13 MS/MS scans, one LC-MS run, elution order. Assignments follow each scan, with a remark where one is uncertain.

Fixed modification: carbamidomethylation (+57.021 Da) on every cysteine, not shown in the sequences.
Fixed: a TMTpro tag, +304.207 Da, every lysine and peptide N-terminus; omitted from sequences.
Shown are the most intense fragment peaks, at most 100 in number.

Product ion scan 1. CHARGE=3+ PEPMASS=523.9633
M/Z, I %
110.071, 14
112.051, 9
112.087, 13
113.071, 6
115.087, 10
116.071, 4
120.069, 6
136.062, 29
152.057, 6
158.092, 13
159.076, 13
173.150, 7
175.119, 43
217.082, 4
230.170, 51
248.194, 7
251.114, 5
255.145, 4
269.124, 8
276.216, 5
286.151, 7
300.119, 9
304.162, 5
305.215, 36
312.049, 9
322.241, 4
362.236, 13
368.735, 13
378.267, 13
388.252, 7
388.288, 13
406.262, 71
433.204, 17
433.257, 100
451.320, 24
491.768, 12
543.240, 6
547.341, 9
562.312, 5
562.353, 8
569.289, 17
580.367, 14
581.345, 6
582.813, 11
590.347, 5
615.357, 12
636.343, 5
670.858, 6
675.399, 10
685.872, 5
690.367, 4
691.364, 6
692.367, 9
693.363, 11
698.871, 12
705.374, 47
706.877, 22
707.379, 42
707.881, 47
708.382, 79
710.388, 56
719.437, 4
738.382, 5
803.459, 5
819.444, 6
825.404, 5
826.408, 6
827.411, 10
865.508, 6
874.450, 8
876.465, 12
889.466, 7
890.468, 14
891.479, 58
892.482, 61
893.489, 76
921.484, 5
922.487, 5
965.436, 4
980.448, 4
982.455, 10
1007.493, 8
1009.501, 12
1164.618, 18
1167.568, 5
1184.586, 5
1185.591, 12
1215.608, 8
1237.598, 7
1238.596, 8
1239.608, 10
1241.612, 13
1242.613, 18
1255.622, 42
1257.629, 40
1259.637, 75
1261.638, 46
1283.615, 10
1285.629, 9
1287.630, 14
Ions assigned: 451.320 [y1+] | 580.367 [y2+] | 368.735 [y3++] | 865.508 [y4+] | 433.257 [y4++] | 1164.618 [y7+] | 582.813 [y7++] | 406.262 [b1+] | 590.347 [b3+] | 705.374 [b4+] | 719.437 [y3-NH3+] | 378.267 [a1+] | 562.353 [a3+] | 112.087 [immonium R-NH3] | 305.215 [whole tag]
ID: TPSDEREK (confidence 0.99)

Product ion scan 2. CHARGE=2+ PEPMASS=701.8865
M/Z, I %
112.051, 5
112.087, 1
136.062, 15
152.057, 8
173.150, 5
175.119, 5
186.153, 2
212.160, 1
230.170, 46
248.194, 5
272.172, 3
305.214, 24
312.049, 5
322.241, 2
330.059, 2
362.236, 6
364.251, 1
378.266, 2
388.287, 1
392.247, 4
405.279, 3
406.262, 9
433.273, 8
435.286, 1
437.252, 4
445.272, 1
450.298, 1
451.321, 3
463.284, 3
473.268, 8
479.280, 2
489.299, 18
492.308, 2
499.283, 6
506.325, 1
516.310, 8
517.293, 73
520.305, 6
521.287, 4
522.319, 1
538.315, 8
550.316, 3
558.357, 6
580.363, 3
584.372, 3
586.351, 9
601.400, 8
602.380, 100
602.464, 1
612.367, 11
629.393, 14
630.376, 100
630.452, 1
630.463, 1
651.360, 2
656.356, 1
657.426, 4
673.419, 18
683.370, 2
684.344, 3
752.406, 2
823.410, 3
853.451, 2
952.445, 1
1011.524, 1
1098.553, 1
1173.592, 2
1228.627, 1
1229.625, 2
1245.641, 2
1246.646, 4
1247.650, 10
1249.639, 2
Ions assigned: 451.321 [y1+] | 580.363 [y2+] | 752.406 [y4+] | 853.451 [y5+] | 1011.524 [y7+] | 392.247 [b1+] | 479.280 [b2+] | 550.316 [b3+] | 651.360 [b4+] | 823.410 [b6+] | 952.445 [b7+] | 364.251 [a1+] | 522.319 [a3+] | 305.214 [whole tag]
ID: SSATGDEK (confidence 0.90)

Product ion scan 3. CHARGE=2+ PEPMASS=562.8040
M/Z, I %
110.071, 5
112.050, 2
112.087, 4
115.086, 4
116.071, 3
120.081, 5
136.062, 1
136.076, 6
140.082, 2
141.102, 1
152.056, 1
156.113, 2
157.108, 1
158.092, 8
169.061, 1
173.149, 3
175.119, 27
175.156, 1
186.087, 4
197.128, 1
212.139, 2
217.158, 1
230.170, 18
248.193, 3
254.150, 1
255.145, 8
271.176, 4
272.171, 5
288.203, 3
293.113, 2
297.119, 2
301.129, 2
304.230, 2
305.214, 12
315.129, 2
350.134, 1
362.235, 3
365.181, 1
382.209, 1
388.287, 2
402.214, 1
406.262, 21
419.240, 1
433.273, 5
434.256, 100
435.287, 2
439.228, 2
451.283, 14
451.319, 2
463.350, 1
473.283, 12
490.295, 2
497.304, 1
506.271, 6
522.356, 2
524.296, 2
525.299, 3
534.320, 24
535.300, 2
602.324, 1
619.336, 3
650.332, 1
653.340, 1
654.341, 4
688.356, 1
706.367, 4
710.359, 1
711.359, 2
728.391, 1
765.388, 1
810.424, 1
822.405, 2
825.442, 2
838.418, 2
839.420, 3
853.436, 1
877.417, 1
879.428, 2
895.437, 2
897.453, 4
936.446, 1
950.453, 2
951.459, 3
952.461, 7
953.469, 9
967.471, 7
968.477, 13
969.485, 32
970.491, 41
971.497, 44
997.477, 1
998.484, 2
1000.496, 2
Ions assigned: 175.119 [y1+] | 272.171 [y2+] | 419.240 [y3+] | 506.271 [y4+] | 362.235 [b1+] | 490.295 [b2+] | 619.336 [b3+] | 706.367 [b4+] | 853.436 [b5+] | 157.108 [y1-H2O+] | 158.092 [y1-NH3+] | 255.145 [y2-NH3+] | 402.214 [y3-NH3+] | 688.356 [b4-H2O+] | 825.442 [a5+] | 112.087 [immonium R-NH3] | 120.081 [immonium F] | 305.214 [whole tag]
ID: GQESFPR (confidence 0.90)

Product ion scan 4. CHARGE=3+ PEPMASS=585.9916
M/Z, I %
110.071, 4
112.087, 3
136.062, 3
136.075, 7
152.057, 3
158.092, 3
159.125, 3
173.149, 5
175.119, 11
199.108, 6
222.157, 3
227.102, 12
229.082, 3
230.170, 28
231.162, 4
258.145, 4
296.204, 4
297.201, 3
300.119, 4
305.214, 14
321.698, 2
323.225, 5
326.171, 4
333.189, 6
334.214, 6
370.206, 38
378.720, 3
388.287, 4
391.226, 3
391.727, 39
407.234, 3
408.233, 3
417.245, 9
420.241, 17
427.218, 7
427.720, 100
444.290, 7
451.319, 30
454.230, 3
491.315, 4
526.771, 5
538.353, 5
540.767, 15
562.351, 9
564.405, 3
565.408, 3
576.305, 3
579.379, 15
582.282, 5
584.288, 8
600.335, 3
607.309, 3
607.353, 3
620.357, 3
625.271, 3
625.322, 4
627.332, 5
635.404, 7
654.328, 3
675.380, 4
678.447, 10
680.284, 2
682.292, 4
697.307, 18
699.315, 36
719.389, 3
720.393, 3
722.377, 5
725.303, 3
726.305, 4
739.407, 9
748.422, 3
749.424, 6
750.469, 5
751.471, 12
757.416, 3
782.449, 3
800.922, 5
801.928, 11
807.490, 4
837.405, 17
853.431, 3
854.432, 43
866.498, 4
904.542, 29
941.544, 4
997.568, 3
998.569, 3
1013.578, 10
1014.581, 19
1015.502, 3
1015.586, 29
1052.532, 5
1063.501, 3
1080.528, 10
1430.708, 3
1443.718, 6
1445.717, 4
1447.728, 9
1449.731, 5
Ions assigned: 451.319 [y1+] | 538.353 [y2+] | 635.404 [y3+] | 491.315 [b2+] | 620.357 [b3+] | 305.214 [whole tag]
ID: SVESTSPEPSK (confidence 0.90)
Another precursor seems to contribute: RYDDPEVQK, charge 3, m/z 586.66; its peaks: 579.379 [y2+] | 678.447 [y3+] | 739.407 [b3+] | 807.490 [y4+] | 854.432 [b4+] | 904.542 [y5+] | 1080.528 [b6+]

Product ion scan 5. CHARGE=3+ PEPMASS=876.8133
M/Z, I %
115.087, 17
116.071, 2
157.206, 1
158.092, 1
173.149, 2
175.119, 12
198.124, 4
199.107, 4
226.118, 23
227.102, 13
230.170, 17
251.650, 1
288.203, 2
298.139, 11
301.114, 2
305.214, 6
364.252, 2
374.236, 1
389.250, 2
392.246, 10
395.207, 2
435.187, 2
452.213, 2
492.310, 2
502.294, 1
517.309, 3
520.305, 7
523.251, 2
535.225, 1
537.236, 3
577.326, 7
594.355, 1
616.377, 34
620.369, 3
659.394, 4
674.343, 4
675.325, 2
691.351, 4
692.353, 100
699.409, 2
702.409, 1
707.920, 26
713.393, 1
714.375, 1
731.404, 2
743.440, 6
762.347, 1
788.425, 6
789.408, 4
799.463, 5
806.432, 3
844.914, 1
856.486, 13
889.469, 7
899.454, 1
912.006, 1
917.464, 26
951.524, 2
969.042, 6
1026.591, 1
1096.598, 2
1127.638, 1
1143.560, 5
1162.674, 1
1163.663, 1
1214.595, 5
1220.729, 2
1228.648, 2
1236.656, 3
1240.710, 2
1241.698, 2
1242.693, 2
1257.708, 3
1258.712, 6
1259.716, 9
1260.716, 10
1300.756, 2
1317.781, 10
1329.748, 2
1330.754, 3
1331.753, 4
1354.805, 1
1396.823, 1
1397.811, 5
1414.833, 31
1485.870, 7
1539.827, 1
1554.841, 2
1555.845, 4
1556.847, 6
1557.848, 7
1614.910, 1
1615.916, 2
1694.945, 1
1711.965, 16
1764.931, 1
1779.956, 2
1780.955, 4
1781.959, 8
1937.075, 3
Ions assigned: 175.119 [y1+] | 288.203 [y2+] | 389.250 [y3+] | 517.309 [y4+] | 616.377 [y5+] | 731.404 [y6+] | 788.425 [y7+] | 1220.729 [y8+] | 1317.781 [y9+] | 659.394 [y9++] | 1414.833 [y10+] | 707.920 [y10++] | 1485.870 [y11+] | 743.440 [y11++] | 1614.910 [y12+] | 1711.965 [y13+] | 856.486 [y13++] | 1937.075 [y15+] | 969.042 [y15++] | 392.246 [b1+] | 520.305 [b2+] | 577.326 [b3+] | 692.353 [b4+] | 789.408 [b5+] | 917.464 [b6+] | 1143.560 [b8+] | 1214.595 [b9+] | 158.092 [y1-NH3+] | 713.393 [y6-H2O+] | 714.375 [y6-NH3+] | 1300.756 [y9-NH3+] | 1396.823 [y10-H2O+] | 1397.811 [y10-NH3+] | 699.409 [y10-NH3++] | 1694.945 [y13-NH3+] | 502.294 [b2-H2O+] | 674.343 [b4-H2O+] | 675.325 [b4-NH3+] | 899.454 [b6-H2O+] | 912.006 [b12-H2O++] | 364.252 [a1+] | 492.310 [a2+] | 889.469 [a6+] | 198.124 [int PQ-CO] | 199.107 [int PE-CO] | 226.118 [int PQ] | 227.102 [int PE] | 298.139 [int PEA] | 301.114 [int QGD] | 452.213 [int PQPE] | 523.251 [int PQPEA] | 702.409 [int PKGD] | 799.463 [int PPKGD] | 305.214 [whole tag] | 1615.916 [y12+ iso1]
ID: SQGDPQPEAPPKGDVQTIR (confidence 0.99)

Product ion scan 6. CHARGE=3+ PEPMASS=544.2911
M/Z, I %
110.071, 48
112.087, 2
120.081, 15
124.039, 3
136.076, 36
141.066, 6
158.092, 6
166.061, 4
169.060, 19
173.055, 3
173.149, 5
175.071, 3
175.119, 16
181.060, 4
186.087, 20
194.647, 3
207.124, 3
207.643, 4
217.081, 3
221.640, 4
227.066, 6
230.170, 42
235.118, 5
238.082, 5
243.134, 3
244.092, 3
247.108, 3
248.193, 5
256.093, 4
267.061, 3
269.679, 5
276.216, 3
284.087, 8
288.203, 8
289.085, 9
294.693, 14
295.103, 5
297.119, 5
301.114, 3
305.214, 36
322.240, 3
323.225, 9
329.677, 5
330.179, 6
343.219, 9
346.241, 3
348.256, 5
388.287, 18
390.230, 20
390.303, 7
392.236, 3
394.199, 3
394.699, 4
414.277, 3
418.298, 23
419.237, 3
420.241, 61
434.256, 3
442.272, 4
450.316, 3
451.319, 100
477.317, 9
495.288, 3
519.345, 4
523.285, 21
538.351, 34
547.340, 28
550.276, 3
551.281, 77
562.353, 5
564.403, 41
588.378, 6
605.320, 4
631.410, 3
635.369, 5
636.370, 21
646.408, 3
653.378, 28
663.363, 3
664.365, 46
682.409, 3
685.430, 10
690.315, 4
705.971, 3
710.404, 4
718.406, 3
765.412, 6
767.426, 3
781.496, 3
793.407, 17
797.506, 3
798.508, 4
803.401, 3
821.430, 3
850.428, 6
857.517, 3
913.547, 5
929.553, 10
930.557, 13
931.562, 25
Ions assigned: 451.319 [y1+] | 538.351 [y2+] | 269.679 [y2++] | 653.378 [y3+] | 420.241 [b1+] | 551.281 [b2+] | 664.365 [b3+] | 793.407 [b4+] | 850.428 [b5+] | 635.369 [y3-H2O+] | 821.430 [y5-NH3+] | 523.285 [a2+] | 636.370 [a3+] | 765.412 [a4+] | 301.114 [int GQD] | 305.214 [whole tag]
ID: DMLEGQDSK (confidence 0.99)

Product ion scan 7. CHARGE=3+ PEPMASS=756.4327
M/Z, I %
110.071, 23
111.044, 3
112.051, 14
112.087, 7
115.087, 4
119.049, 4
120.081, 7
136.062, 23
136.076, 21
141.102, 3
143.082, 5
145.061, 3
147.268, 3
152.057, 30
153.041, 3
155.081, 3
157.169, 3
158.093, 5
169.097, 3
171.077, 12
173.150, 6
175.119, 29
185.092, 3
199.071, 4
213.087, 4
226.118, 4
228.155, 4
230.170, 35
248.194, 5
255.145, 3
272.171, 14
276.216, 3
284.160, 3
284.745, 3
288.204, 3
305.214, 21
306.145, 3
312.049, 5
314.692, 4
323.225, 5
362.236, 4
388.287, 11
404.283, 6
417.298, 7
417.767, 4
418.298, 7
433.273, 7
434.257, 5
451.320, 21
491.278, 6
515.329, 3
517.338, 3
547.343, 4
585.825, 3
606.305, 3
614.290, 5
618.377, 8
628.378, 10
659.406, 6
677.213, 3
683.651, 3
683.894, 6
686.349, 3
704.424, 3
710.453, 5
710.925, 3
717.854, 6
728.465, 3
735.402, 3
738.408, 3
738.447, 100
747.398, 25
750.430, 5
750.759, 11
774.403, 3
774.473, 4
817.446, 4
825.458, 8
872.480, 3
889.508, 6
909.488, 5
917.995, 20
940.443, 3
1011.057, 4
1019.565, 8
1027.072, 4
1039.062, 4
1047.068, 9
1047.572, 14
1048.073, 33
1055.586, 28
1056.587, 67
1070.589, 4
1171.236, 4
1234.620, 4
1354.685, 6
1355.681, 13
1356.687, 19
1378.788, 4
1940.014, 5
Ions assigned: 451.320 [y1+] | 417.298 [y4++] | 517.338 [y6++] | 1378.788 [y9+] | 825.458 [y11++] | 404.283 [b1+] | 618.377 [b3+] | 774.473 [b4+] | 889.508 [b5+] | 1234.620 [b8+] | 717.854 [b10++] | 774.403 [b11++] | 738.408 [y10-H2O++] | 872.480 [b5-NH3+] | 750.430 [precursor-H2O+++] | 750.759 [precursor-NH3+++] | 112.087 [immonium R-NH3] | 305.214 [whole tag]
ID: VVDRDSEEAEIIRK (confidence 0.90)

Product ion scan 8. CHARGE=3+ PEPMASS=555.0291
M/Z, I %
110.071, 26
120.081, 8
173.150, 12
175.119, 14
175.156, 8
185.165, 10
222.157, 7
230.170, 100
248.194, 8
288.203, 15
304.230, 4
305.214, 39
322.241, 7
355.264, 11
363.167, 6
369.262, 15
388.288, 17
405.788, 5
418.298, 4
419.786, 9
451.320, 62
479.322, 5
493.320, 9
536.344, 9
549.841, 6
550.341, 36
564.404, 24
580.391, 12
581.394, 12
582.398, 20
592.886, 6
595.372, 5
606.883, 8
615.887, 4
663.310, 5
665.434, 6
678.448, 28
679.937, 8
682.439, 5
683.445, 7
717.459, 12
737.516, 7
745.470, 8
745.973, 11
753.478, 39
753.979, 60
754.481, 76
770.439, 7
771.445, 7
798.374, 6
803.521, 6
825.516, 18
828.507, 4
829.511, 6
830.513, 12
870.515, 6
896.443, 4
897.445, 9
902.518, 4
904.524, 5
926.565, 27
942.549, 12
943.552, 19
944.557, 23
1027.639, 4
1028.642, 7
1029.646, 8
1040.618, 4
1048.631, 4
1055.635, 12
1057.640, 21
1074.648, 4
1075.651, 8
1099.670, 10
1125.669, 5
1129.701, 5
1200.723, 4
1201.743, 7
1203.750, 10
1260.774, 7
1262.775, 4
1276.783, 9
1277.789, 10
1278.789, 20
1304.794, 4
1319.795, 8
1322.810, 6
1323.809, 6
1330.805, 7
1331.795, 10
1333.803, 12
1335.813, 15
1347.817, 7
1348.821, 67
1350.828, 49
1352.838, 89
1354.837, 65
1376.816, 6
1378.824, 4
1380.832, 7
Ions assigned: 451.320 [y1+] | 564.404 [y2+] | 926.565 [y6+] | 737.516 [b1+] | 369.262 [b1++] | 1028.642 [b4+] | 1099.670 [b5+] | 550.341 [b5++] | 606.883 [b6++] | 120.081 [immonium F] | 305.214 [whole tag] | 1029.646 [b4+ iso1]
ID: KGFSAIK (confidence 0.30); alternatively KGFSIAK (confidence 0.25); alternatively anything else (confidence 0.45)
Two adjacent residues could be the other way round.

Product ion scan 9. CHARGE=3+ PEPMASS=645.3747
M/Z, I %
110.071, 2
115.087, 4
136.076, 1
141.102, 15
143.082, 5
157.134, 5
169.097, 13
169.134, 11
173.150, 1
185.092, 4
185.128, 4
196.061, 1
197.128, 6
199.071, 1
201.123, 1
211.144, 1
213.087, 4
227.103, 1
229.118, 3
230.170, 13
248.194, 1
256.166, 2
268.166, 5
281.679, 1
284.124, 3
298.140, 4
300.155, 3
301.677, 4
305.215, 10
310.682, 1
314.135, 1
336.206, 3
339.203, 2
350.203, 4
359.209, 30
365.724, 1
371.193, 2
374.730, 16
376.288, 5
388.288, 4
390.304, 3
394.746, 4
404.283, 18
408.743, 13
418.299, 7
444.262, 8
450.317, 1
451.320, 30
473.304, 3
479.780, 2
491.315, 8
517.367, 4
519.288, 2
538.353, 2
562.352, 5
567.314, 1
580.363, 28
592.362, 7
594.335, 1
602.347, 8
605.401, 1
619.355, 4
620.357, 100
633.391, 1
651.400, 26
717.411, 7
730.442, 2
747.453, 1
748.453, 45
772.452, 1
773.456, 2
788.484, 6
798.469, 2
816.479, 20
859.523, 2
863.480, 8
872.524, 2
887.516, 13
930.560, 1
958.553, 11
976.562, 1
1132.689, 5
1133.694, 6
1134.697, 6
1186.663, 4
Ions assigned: 451.320 [y1+] | 580.363 [y2+] | 651.400 [y3+] | 748.453 [y4+] | 374.730 [y4++] | 863.480 [y5+] | 976.562 [y6+] | 404.283 [b1+] | 491.315 [b2+] | 620.357 [b3+] | 717.411 [b4+] | 816.479 [b5+] | 887.516 [b6+] | 958.553 [b7+] | 1186.663 [b9+] | 562.352 [y2-H2O+] | 281.679 [y2-H2O++] | 633.391 [y3-H2O+] | 730.442 [y4-H2O+] | 365.724 [y4-H2O++] | 479.780 [y6-H2O++] | 473.304 [b2-H2O+] | 602.347 [b3-H2O+] | 798.469 [b5-H2O+] | 376.288 [a1+] | 592.362 [a3+] | 788.484 [a5+] | 859.523 [a6+] | 930.560 [a7+] | 115.087 [int AA-CO] | 141.102 [int PA-CO] | 143.082 [int AA] | 157.134 [int AL-CO] | 169.097 [int PA] | 169.134 [int PV-CO] | 185.092 [int DP-CO] | 185.128 [int AL] | 197.128 [int PV] | 201.123 [int LD-CO] | 213.087 [int DP] | 227.103 [int EP] | 229.118 [int LD] | 256.166 [int AAL] | 268.166 [int PVA] | 284.124 [int DPA] | 298.140 [int PAE] | 300.155 [int ALD] | 314.135 [int SEP] | 339.203 [int PVAA] | 371.193 [int AALD] | 567.314 [int PVAALD] | 305.215 [whole tag]
ID: VSEPVAALDPAEK (confidence 0.99)

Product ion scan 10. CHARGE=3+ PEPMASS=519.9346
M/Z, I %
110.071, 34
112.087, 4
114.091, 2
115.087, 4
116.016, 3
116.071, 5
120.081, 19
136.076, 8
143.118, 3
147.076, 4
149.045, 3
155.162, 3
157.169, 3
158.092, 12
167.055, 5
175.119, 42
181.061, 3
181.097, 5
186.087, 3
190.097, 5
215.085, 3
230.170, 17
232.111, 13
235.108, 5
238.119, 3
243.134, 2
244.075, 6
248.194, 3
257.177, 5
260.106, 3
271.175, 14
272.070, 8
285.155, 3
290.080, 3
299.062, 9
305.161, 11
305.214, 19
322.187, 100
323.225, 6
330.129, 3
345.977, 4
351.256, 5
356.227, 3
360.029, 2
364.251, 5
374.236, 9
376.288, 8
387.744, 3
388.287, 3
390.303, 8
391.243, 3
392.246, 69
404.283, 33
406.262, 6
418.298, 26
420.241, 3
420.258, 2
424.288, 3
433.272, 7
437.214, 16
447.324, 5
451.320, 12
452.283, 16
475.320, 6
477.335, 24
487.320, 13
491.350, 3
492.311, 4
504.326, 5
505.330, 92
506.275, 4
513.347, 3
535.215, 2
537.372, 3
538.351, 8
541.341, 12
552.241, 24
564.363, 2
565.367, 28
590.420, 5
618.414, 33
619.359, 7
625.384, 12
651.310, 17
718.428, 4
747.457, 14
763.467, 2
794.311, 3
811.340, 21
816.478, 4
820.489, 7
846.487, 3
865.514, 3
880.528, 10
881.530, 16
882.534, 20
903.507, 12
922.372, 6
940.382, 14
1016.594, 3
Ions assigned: 175.119 [y1+] | 322.187 [y2+] | 437.214 [y3+] | 552.241 [y4+] | 651.310 [y5+] | 811.340 [y6+] | 940.382 [y7+] | 392.246 [b1+] | 505.330 [b2+] | 618.414 [b3+] | 747.457 [b4+] | 158.092 [y1-NH3+] | 305.161 [y2-NH3+] | 535.215 [y4-NH3+] | 794.311 [y6-NH3+] | 922.372 [y7-H2O+] | 487.320 [b2-H2O+] | 364.251 [a1+] | 477.335 [a2+] | 590.420 [a3+] | 232.111 [int CV-CO] | 243.134 [int IE] | 260.106 [int CV] | 272.070 [int EC-H2O] | 290.080 [int EC] | 330.129 [int VDD] | 112.087 [immonium R-NH3] | 120.081 [immonium F] | 305.214 [whole tag]
ID: SIIECVDDFR (confidence 0.99)

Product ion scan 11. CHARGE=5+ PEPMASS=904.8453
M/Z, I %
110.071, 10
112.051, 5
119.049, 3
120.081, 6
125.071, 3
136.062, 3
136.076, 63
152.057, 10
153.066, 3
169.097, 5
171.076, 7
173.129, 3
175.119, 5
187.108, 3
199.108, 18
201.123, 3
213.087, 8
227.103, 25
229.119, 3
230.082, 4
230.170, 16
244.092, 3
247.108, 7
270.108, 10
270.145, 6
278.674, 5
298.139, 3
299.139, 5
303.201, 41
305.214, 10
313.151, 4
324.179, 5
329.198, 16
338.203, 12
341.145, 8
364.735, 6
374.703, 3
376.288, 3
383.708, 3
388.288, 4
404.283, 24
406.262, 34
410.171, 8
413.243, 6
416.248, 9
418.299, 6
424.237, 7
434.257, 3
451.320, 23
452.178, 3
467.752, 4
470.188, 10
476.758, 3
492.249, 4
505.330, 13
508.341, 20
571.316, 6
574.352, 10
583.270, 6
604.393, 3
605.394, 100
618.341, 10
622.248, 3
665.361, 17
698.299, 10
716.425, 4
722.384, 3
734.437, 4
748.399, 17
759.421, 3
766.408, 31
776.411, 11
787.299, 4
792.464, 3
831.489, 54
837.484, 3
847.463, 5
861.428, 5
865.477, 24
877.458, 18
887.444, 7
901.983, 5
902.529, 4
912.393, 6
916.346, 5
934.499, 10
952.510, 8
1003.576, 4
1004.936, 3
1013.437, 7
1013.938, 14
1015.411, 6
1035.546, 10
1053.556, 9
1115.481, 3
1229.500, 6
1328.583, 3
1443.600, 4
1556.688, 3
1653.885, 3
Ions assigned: 451.320 [y1+] | 508.341 [y2+] | 605.394 [y3+] | 303.201 [y3++] | 734.437 [y4+] | 831.489 [y5+] | 416.248 [y5++] | 902.529 [y6+] | 1003.576 [y7+] | 404.283 [b1+] | 505.330 [b2+] | 665.361 [b3+] | 766.408 [b4+] | 865.477 [b5+] | 952.510 [b6+] | 1053.556 [b7+] | 716.425 [y4-H2O+] | 748.399 [b4-H2O+] | 847.463 [b5-H2O+] | 934.499 [b6-H2O+] | 1035.546 [b7-H2O+] | 376.288 [a1+] | 837.484 [a5+] | 169.097 [int AP] | 173.129 [int TV-CO] | 187.108 [int VS] | 199.108 [int TP] | 201.123 [int TV] | 213.087 [int PD] | 227.103 [int PE] | 229.119 [int LD] | 244.092 [int EN] | 270.108 [int PDG] | 270.145 [int TAP] | 298.139 [int APE] | 341.145 [int PDGA] | 413.243 [int VDVV] | 470.188 [int PDGAE] | 583.270 [int PDGAEL] | 110.071 [immonium H] | 120.081 [immonium F] | 136.076 [immonium Y] | 305.214 [whole tag]
ID: VTCTVSTPDGAELDVDVVENHDGTFDIYYTAPEPGK (confidence 0.90)

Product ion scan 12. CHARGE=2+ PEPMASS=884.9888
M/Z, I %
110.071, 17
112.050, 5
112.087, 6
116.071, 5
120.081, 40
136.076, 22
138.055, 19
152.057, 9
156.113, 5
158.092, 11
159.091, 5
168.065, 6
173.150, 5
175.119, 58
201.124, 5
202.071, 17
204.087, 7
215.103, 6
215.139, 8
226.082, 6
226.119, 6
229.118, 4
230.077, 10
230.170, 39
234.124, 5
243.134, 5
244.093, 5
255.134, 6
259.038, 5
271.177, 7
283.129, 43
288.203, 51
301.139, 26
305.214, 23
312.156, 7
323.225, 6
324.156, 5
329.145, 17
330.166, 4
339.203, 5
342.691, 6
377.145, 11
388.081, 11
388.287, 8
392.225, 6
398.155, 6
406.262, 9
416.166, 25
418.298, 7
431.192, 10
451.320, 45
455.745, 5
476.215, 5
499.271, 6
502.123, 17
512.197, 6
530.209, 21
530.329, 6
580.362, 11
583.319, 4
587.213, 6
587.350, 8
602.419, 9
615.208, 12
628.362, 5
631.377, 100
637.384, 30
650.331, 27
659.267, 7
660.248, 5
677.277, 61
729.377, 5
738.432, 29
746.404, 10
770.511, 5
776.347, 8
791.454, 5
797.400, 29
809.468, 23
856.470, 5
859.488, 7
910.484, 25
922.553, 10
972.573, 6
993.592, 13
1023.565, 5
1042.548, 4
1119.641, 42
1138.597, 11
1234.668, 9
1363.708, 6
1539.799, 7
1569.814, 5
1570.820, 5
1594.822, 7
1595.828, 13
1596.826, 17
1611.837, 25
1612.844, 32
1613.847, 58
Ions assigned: 175.119 [y1+] | 288.203 [y2+] | 530.329 [y4+] | 631.377 [y5+] | 746.404 [y6+] | 859.488 [y7+] | 972.573 [y8+] | 1119.641 [y9+] | 1234.668 [y10+] | 1363.708 [y11+] | 406.262 [b1+] | 650.331 [b3+] | 797.400 [b4+] | 910.484 [b5+] | 1023.565 [b6+] | 1138.597 [b7+] | 158.092 [y1-NH3+] | 271.177 [y2-NH3+] | 729.377 [y6-NH3+] | 312.156 [int IDT-H2O] | 330.166 [int IDT] | 112.087 [immonium R-NH3] | 120.081 [immonium F] | 305.214 [whole tag]
ID: TEDFIIDTLELR (confidence 0.99)

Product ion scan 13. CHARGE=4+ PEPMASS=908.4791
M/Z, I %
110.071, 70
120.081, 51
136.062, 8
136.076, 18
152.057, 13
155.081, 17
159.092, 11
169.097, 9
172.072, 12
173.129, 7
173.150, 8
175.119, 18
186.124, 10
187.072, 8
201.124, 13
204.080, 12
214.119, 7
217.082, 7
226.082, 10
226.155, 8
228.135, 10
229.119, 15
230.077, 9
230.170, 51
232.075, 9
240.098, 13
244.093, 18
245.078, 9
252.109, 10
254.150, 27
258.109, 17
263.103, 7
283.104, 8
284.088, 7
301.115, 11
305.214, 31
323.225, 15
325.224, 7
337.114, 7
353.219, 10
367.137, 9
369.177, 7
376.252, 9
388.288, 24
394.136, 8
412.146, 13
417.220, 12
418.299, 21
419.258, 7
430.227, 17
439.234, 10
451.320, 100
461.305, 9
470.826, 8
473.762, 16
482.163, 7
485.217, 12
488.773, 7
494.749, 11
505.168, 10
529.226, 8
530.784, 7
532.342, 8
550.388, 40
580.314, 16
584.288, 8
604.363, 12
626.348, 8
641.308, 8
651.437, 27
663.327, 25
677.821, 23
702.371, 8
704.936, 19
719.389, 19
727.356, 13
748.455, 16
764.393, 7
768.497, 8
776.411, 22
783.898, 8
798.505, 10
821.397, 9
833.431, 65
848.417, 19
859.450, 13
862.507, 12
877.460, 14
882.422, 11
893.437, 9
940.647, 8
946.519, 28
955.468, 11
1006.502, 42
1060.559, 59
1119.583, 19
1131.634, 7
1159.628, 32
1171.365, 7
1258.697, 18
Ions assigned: 451.320 [y1+] | 940.647 [y3+] | 470.826 [y3++] | 704.936 [y7++] | 748.455 [y8++] | 862.507 [y10++] | 419.258 [b1+] | 663.327 [b3+] | 776.411 [b4+] | 877.460 [b5+] | 1006.502 [b6+] | 1119.583 [b7+] | 859.450 [b5-H2O+] | 305.214 [whole tag]
ID: NEDLTELLNGMDEELDSPEELGKK (confidence 0.90)

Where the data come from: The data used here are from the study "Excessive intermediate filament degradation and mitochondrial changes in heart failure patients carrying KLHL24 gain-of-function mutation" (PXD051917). This one is from Homo sapiens. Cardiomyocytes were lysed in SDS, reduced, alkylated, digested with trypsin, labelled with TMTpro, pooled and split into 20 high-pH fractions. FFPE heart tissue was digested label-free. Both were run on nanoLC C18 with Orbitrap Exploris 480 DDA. Digestion enzyme: trypsin. Fragmentation was carried out by HCD, with Orbitrap Exploris 480 as the instrument.